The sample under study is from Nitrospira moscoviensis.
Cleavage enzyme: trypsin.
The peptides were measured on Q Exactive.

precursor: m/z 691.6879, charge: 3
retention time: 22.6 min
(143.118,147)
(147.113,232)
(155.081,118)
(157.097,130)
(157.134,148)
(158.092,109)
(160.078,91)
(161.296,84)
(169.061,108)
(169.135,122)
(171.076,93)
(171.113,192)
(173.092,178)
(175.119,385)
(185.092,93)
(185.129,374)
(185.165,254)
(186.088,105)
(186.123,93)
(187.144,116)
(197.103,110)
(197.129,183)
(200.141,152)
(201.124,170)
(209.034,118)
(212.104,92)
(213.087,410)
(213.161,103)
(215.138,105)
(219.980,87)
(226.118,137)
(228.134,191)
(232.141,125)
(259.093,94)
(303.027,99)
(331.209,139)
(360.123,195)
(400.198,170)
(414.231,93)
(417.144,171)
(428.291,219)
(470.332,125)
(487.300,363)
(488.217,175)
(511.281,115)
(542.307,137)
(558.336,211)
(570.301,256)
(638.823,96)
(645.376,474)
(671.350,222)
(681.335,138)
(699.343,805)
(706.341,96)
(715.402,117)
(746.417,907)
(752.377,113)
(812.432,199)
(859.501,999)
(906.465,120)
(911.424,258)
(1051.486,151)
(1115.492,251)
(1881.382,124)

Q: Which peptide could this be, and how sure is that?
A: GRADGIEPDM(+15.99)GVITSAGVVGR - very strong, 99%

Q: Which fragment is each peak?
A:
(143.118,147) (GI-CO internal)
(147.113,232) (unassigned)
(155.081,118) (unassigned)
(157.097,130) (GV internal)
(157.134,148) (unassigned)
(158.092,109) (y1-NH3)
(160.078,91) (unassigned)
(161.296,84) (unassigned)
(169.061,108) (unassigned)
(169.135,122) (unassigned)
(171.076,93) (unassigned)
(171.113,192) (GI internal)
(173.092,178) (unassigned)
(175.119,385) (y1)
(185.092,93) (PD-CO internal)
(185.129,374) (unassigned)
(185.165,254) (VI-CO internal)
(186.088,105) (unassigned)
(186.123,93) (unassigned)
(187.144,116) (IT-CO internal)
(197.103,110) (b2-NH3)
(197.129,183) (IT-H2O internal)
(200.141,152) (unassigned)
(201.124,170) (unassigned)
(209.034,118) (unassigned)
(212.104,92) (unassigned)
(213.087,410) (PD internal)
(213.161,103) (VI internal)
(215.138,105) (IT internal)
(219.980,87) (unassigned)
(226.118,137) (unassigned)
(228.134,191) (AGV internal)
(232.141,125) (y2)
(259.093,94) (unassigned)
(303.027,99) (unassigned)
(331.209,139) (y3)
(360.123,195) (PDM(+15.99) internal)
(400.198,170) (b4)
(414.231,93) (unassigned)
(417.144,171) (PDM(+15.99)G internal)
(428.291,219) (unassigned)
(470.332,125) (unassigned)
(487.300,363) (y5)
(488.217,175) (unassigned)
(511.281,115) (unassigned)
(542.307,137) (a6)
(558.336,211) (y6)
(570.301,256) (b6)
(638.823,96) (unassigned)
(645.376,474) (unassigned)
(671.350,222) (a7)
(681.335,138) (b7-H2O)
(699.343,805) (b7)
(706.341,96) (unassigned)
(715.402,117) (unassigned)
(746.417,907) (y8)
(752.377,113) (y15^2)
(812.432,199) (unassigned)
(859.501,999) (y9)
(906.465,120) (unassigned)
(911.424,258) (b9)
(1051.486,151) (b11-CH4SO)
(1115.492,251) (unassigned)
(1881.382,124) (unassigned)